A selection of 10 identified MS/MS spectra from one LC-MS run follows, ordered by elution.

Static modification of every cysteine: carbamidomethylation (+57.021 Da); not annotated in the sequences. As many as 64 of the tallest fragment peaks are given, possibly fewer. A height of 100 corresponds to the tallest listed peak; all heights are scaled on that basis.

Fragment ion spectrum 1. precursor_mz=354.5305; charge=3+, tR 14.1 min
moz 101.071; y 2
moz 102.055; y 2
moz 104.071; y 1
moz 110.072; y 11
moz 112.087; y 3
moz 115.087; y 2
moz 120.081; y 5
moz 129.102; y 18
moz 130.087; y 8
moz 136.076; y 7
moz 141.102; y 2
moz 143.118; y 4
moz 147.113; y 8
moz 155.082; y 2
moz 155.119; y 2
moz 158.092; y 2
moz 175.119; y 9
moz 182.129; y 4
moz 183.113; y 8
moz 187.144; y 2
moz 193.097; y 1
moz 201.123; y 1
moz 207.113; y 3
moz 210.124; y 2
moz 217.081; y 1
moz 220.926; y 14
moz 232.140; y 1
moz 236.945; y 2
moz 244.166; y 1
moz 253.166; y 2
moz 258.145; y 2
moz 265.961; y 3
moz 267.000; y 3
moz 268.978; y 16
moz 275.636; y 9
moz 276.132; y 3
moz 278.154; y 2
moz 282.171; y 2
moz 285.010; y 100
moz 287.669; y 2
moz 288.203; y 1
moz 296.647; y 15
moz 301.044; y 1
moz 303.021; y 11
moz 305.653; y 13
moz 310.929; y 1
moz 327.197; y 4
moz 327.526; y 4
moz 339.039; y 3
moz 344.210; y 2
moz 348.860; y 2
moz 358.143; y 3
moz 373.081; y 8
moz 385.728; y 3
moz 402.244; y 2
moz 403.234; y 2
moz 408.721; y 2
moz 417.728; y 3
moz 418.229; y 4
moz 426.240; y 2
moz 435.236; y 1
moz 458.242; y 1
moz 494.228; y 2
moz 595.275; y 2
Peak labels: y1 +K = 147.113 | y4 +PSS = 418.229 | y5^2 +R = 287.669 | y6^2 +I = 344.210 | y7^2 +M[Oxidation] = 417.728 | b8^2 = 458.242 | y1-H2O = 129.102 | y1-NH3 = 130.087 | y7-CH4SO^2 = 385.728 | y7-H2O^2 = 408.721 | b2-H2O = 210.124 | b3-NH3 = 358.143 | a1 = 101.071 | immonium R-NH3 = 112.087
Suggested sequence: QVM[Oxidation]IRPSSK
Estimated confidence: probable
Runners-up: none in contention
Molecular formula: C44H80N14O14S; Measured neutral mass: 1060.570 Da

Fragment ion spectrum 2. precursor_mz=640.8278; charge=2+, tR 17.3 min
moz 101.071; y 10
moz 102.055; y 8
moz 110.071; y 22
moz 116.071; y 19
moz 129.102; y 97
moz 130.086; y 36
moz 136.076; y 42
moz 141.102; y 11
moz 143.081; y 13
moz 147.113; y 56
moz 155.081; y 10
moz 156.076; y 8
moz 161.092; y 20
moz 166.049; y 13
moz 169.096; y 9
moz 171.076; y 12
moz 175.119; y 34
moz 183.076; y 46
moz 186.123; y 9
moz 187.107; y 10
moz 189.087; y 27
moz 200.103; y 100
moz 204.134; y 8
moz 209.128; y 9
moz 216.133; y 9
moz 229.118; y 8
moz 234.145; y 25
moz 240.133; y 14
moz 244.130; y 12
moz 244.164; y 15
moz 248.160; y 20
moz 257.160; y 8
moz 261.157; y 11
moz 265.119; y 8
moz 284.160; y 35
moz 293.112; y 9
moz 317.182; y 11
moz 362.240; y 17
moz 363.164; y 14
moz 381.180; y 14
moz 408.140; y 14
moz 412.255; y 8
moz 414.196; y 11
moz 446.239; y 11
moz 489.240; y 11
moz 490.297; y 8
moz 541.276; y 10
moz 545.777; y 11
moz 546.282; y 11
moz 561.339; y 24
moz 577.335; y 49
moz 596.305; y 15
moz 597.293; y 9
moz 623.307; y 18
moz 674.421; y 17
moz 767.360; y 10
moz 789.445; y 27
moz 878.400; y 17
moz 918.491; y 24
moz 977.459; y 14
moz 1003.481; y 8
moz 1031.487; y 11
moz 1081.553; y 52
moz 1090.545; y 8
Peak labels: y1 +K = 147.113 | y2 +S = 234.145 | y3 +K = 362.240 | y4 +Q = 490.297 | y5 +A = 561.339 | y6 +I = 674.421 | y7 +D = 789.445 | y8 +E = 918.491 | y9 +Y = 1081.553 | y9^2 = 541.276 | b2 +AQ = 200.103 | b3 +Y = 363.164 | y1-H2O = 129.102 | y1-NH3 = 130.086 | y2-H2O = 216.133 | y10-H2O^2 = 596.305 | b2-NH3 = 183.076 | internal DI = 229.118 | internal QK = 257.160 | internal YE-CO = 265.119 | internal YE = 293.112 | internal YED = 408.140 | immonium Q = 101.071 | immonium E = 102.055 | immonium Y = 136.076
Suggested sequence: AQYEDIAQKSK
Estimated confidence: secure
Runners-up: none in contention
Molecular formula: C55H89N15O20; Protein's organism: Homo sapiens; Measured neutral mass: 1279.641 Da

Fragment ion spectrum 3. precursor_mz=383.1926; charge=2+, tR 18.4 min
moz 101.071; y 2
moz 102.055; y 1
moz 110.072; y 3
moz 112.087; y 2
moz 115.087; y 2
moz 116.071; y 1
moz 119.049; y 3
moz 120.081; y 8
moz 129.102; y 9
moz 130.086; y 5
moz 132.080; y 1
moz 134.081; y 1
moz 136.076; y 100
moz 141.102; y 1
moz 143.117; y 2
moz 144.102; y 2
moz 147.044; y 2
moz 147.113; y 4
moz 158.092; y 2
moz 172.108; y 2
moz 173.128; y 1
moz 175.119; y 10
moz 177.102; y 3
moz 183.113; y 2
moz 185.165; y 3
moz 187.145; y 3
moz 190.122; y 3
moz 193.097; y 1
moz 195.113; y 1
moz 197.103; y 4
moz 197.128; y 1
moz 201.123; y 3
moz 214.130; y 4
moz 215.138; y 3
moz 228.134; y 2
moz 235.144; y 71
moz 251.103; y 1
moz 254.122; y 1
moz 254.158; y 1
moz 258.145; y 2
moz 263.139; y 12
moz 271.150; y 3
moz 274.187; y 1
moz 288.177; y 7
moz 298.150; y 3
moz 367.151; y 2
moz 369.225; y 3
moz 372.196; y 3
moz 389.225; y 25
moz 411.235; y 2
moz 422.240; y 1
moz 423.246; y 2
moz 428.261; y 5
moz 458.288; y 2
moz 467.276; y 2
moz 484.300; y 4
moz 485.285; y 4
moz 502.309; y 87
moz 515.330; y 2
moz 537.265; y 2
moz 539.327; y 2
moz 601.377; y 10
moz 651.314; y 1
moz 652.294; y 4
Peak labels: y1 +K = 147.113 | y4 +FAG = 422.240 | y5 +D = 537.265 | y6 +D = 652.294 | y1-H2O = 129.102 | y1-NH3 = 130.086 | y3-NH3 = 258.145 | a2 = 201.123 | immonium F = 120.081
Suggested sequence: IDDFAGK
Estimated confidence: probable
Runners-up: none in contention
Molecular formula: C34H52N8O12; Measured neutral mass: 764.371 Da

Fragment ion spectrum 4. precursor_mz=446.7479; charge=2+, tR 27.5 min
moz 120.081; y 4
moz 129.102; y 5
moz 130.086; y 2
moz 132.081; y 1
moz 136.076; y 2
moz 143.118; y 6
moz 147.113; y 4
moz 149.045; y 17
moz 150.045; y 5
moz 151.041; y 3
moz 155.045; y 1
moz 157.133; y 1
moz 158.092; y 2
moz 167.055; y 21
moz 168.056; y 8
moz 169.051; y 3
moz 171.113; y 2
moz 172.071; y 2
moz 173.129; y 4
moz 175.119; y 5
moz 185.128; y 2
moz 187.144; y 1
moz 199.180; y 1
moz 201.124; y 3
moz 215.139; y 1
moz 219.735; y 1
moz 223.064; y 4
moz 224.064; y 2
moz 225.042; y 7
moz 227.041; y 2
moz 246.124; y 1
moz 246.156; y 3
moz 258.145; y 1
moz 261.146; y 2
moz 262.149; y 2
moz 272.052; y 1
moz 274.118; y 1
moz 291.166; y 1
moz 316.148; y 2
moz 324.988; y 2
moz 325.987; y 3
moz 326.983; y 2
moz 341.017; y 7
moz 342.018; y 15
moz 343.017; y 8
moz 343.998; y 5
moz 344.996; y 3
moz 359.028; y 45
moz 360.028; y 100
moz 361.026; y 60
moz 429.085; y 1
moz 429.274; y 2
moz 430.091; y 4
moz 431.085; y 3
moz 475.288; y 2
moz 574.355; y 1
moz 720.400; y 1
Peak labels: y1 +K = 147.113 | y3 +GS = 291.166 | y5 +AI = 475.288 | y6 +V = 574.355 | b2 +GN = 172.071 | y1-H2O = 129.102 | y1-NH3 = 130.086 | b2-NH3 = 155.045 | immonium F = 120.081
Suggested sequence: GNFVAIGSK
Estimated confidence: probable
Runners-up: none in contention
Molecular formula: C40H65N11O12; Measured neutral mass: 891.481 Da

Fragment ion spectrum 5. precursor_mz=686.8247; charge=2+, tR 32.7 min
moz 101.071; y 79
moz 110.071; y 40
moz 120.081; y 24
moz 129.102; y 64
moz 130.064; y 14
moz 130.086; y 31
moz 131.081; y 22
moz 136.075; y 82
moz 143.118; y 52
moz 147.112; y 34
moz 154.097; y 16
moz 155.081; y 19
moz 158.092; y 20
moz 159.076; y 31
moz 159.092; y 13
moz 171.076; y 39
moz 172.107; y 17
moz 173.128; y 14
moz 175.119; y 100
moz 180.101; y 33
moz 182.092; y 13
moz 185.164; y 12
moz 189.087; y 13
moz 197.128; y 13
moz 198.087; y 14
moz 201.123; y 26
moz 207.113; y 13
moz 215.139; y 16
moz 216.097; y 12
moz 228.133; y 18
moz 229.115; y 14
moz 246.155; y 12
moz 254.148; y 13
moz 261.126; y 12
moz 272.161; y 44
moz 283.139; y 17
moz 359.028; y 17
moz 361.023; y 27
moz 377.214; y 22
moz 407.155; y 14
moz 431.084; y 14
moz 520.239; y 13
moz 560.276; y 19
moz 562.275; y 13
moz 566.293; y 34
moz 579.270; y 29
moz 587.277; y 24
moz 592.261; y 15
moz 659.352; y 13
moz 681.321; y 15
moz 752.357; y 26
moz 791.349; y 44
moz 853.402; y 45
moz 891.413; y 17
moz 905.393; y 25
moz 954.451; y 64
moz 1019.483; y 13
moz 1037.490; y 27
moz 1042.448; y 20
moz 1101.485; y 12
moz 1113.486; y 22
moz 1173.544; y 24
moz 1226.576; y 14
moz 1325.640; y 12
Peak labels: y1 +R = 175.119 | y4 +LYD = 566.293 | y5 +D = 681.321 | y6 +A = 752.357 | y7 +T = 853.402 | y8 +T = 954.451 | y9 +M[Oxidation] = 1101.485 | b2 +SA = 159.076 | b3 +L = 272.161 | b5 +M[Oxidation]T = 520.239 | y1-NH3 = 158.092 | y9-CH4SO = 1037.490 | b3-H2O = 254.148 | a2 = 131.081 | immonium Y = 136.075
Suggested sequence: SALM[Oxidation]TTADLYDR
Estimated confidence: secure
Runners-up: none in contention
Molecular formula: C57H93N15O22S; Measured neutral mass: 1371.635 Da

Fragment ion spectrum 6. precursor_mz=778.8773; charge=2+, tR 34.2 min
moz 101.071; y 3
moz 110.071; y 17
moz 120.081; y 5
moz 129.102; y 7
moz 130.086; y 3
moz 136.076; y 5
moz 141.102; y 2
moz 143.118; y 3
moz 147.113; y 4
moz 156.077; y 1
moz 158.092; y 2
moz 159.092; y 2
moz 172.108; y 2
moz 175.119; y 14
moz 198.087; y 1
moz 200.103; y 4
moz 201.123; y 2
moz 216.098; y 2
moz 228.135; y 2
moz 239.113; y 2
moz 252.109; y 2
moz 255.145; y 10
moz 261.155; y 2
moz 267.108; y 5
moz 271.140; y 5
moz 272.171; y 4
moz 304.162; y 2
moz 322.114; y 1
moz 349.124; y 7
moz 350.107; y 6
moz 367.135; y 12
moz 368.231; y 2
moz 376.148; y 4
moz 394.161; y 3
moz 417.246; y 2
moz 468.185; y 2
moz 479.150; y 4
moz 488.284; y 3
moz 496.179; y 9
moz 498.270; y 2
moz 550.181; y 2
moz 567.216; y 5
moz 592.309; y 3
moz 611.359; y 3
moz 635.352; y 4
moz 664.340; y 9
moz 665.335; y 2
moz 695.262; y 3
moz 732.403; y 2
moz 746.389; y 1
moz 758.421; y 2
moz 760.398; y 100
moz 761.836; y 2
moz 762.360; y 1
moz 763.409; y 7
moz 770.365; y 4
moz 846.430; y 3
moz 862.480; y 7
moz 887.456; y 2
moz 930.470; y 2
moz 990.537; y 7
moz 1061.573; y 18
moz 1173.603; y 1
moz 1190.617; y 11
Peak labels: y1 +R = 175.119 | y2 +E = 304.162 | y3 +L = 417.246 | y4 +A = 488.284 | y5 +F = 635.352 | y6 +Q = 763.409 | y7 +V = 862.480 | y8 +Q = 990.537 | y9 +A = 1061.573 | y10 +E = 1190.617 | y11^2 +H = 664.340 | b3 +DNH = 367.135 | b4 +E = 496.179 | b5 +A = 567.216 | y1-NH3 = 158.092 | y6-NH3 = 746.389 | b3-H2O = 349.124 | b3-NH3 = 350.107 | b4-NH3 = 479.150 | a4 = 468.185 | p-NH3^2 = 770.365 | internal AQ-CO = 172.108 | internal AQ = 200.103 | internal QV = 228.135 | internal HE-CO = 239.113 | internal NH = 252.109 | internal HE = 267.108 | immonium Q = 101.071 | immonium H = 110.071 | immonium F = 120.081
Suggested sequence: DNHEAQVQFALER
Estimated confidence: secure
Runners-up: none in contention
Molecular formula: C66H101N21O23; Measured neutral mass: 1555.740 Da

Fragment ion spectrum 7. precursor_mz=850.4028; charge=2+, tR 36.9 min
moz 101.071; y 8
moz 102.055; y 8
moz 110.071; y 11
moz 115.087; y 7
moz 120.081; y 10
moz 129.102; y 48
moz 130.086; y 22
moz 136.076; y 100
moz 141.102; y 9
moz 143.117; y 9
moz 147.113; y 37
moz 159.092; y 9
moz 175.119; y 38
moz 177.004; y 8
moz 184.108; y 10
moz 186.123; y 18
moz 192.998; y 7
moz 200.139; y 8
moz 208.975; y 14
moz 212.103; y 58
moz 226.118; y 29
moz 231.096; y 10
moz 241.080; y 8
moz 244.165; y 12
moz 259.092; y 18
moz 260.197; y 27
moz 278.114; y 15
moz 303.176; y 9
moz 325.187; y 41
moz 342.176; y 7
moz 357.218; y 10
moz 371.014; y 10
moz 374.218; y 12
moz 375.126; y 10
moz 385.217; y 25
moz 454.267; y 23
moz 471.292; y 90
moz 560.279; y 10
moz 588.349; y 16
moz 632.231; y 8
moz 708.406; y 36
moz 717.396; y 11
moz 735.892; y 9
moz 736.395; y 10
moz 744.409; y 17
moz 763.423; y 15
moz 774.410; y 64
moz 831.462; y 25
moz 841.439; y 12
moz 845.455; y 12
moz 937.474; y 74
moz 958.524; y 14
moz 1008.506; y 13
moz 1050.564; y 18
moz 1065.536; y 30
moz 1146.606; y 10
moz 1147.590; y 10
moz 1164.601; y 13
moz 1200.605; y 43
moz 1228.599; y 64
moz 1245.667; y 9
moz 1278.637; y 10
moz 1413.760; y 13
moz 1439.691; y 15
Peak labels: y1 +R = 175.119 | y2 +Q = 303.176 | y3 +A = 374.218 | y5 +TL = 588.349 | y6 +E = 717.396 | y7 +G = 774.410 | y8 +Y = 937.474 | y9 +L = 1050.564 | y10 +N = 1164.601 | y11 +N = 1278.637 | b2 +EE = 259.092 | y10-H2O = 1146.606 | y10-NH3 = 1147.590 | b2-H2O = 241.080 | b5-H2O = 632.231 | a1 = 102.055 | a2 = 231.096 | internal NNL = 342.176 | immonium Q = 101.071 | immonium Y = 136.076
Suggested sequence: EEYNNLYGETLAQR
Estimated confidence: secure
Runners-up: none in contention
Molecular formula: C73H110N20O27; Measured neutral mass: 1698.791 Da
Probably co-isolated: RVEPYVTYGYPNLK/2 at m/z 849.95, with y1 = 147.113 | y2 = 260.197 | b3 = 385.217 | y4 = 471.292 | b6 = 744.409 | b7 = 845.455 | b9 = 1065.536 | b10 = 1228.599 | b12 = 1439.691

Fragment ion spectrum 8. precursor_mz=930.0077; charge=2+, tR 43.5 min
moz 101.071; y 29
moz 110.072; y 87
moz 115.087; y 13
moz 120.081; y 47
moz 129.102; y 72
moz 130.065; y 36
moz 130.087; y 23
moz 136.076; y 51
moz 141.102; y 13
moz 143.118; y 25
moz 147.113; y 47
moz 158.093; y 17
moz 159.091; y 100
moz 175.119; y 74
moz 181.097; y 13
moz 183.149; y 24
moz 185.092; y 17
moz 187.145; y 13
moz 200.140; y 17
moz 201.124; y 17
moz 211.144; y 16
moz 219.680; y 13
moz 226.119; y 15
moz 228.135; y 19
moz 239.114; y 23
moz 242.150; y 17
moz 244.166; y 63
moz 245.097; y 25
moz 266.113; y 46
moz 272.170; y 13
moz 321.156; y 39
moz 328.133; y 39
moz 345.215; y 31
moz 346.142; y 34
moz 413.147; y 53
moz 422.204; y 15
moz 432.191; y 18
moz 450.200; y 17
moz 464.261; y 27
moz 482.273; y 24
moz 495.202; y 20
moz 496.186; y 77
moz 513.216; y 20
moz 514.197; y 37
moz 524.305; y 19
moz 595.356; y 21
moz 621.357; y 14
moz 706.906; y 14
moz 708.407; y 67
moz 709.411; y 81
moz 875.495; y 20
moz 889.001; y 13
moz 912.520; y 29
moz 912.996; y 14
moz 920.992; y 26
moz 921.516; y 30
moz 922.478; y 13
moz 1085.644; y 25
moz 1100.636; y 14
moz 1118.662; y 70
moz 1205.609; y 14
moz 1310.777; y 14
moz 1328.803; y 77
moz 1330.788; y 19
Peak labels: y1 +K = 147.113 | y2 +P = 244.166 | y3 +T = 345.215 | y4 +H = 482.273 | y5 +I = 595.356 | y10 = 1118.662 | y12 +PL = 1328.803 | y1-H2O = 129.102 | y1-NH3 = 130.087 | y4-H2O = 464.261 | y12-H2O = 1310.777 | y13-NH3^2 = 706.906 | b3-NH3 = 266.113 | b4-NH3 = 413.147 | b5-H2O = 513.216 | b5-NH3 = 514.197 | a1 = 101.071 | a2 = 158.093 | internal PM[Oxidation]T-H2O = 328.133 | internal PM[Oxidation]T = 346.142 | internal PDVVI = 524.305 | immonium H = 110.072
Suggested sequence: QGPM[Oxidation]TPLPDVVIIHTPK
Estimated confidence: probable
Runners-up: none in contention
Molecular formula: C84H139N21O24S; Measured neutral mass: 1858.001 Da

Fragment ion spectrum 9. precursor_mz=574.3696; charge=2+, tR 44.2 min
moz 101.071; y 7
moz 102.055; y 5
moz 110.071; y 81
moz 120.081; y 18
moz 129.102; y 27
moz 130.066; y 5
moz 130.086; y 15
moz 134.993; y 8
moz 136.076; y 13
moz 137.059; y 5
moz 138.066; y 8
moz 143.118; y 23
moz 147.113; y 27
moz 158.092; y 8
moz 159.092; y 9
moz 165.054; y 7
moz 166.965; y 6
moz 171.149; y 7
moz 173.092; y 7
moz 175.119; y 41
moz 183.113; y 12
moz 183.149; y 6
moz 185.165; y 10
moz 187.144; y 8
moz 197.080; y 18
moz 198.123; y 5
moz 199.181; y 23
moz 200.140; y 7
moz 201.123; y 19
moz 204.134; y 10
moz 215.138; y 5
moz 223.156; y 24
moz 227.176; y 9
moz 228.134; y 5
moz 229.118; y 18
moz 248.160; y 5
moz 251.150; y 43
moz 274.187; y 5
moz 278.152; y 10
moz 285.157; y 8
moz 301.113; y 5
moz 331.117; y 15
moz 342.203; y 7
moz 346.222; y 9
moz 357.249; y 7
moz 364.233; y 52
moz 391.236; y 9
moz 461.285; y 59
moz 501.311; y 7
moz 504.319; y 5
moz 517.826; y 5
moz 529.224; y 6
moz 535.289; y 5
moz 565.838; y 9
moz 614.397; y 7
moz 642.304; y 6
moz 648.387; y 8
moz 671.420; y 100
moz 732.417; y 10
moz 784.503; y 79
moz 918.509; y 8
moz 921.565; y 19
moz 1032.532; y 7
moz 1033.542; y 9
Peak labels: y1 +R = 175.119 | y2 +V = 274.187 | y4 +NI = 501.311 | y5 +L = 614.397 | y6 +G = 671.420 | y7 +L = 784.503 | y8 +H = 921.565 | y8^2 = 461.285 | y9^2 +L = 517.826 | b2 +LL = 227.176 | b3 +H = 364.233 | y1-NH3 = 158.092 | b3-H2O = 346.222 | a2 = 199.181 | internal LN-CO = 200.140 | internal LH-CO = 223.156 | internal LN = 228.134 | internal LH = 251.150 | internal GLN = 285.157 | immonium H = 110.071
Suggested sequence: LLHLGLNIVR
Estimated confidence: secure
Runners-up: none in contention
Molecular formula: C53H94N16O12; Measured neutral mass: 1146.725 Da

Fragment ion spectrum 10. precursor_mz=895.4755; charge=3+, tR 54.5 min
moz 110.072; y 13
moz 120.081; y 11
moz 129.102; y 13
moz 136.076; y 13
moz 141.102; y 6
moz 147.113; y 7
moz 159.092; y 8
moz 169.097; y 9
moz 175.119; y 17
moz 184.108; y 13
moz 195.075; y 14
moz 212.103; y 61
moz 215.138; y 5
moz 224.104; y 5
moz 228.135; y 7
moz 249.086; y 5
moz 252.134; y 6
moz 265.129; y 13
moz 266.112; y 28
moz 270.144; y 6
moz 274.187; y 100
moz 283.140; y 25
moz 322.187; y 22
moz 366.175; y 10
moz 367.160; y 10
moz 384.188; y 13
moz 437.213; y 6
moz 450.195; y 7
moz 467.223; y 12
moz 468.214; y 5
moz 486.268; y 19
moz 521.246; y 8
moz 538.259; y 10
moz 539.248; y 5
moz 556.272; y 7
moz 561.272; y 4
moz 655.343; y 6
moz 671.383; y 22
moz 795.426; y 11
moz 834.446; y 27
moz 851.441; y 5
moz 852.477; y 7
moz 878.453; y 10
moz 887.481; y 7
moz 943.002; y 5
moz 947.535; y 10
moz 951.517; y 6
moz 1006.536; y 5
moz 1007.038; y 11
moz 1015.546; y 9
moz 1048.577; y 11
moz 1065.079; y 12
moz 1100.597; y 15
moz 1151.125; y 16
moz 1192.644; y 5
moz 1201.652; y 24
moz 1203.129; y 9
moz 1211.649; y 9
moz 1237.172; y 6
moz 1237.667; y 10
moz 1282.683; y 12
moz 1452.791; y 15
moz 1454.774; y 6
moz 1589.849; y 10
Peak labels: y1 +R = 175.119 | y2 +V = 274.187 | y4 +PD = 486.268 | y6 +GK = 671.383 | y7 +Y = 834.446 | y8 +I = 947.535 | y9 +T = 1048.577 | y10 +Y = 1211.649 | y11 +A = 1282.683 | y13 +GL = 1452.791 | y14 +H = 1589.849 | y14^2 = 795.426 | y16^2 +AI = 887.481 | y17^2 +Q = 951.517 | y18^2 +Q = 1015.546 | y19^2 +V = 1065.079 | y20^2 +A = 1100.597 | y21^2 +T = 1151.125 | y22^2 +T = 1201.652 | y23^2 +A = 1237.172 | b2 +NP = 212.103 | b3 +A = 283.140 | b4 +T = 384.188 | b6 +TA = 556.272 | b7 +V = 655.343 | y17-NH3^2 = 943.002 | y18-H2O^2 = 1006.536 | y18-NH3^2 = 1007.038 | y22-H2O^2 = 1192.644 | b2-NH3 = 195.075 | b3-H2O = 265.129 | b3-NH3 = 266.112 | b4-H2O = 366.175 | b4-NH3 = 367.160 | b5-H2O = 467.223 | b5-NH3 = 468.214 | b6-H2O = 538.259 | b6-NH3 = 539.248 | a2 = 184.108 | internal PA-CO = 141.102 | internal PA = 169.097 | internal TI = 215.138 | internal VQ = 228.135 | internal PAT-H2O = 252.134 | internal PAT = 270.144 | internal AIH = 322.187 | immonium H = 110.072 | immonium Y = 136.076 | y23^2 13C = 1237.667
Suggested sequence: NPATTAVQQAIHGLAYTIYGKPDVR
Estimated confidence: secure
Runners-up: none in contention
Molecular formula: C120H190N34O36; Measured neutral mass: 2683.405 Da

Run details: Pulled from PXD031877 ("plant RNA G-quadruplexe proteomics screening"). Sample origin: Arabidopsis thaliana. The sample: material: 7-day-old seedling lysate. Protein cleavage by trypsin. Analysis was carried out on Q Exactive HF-X.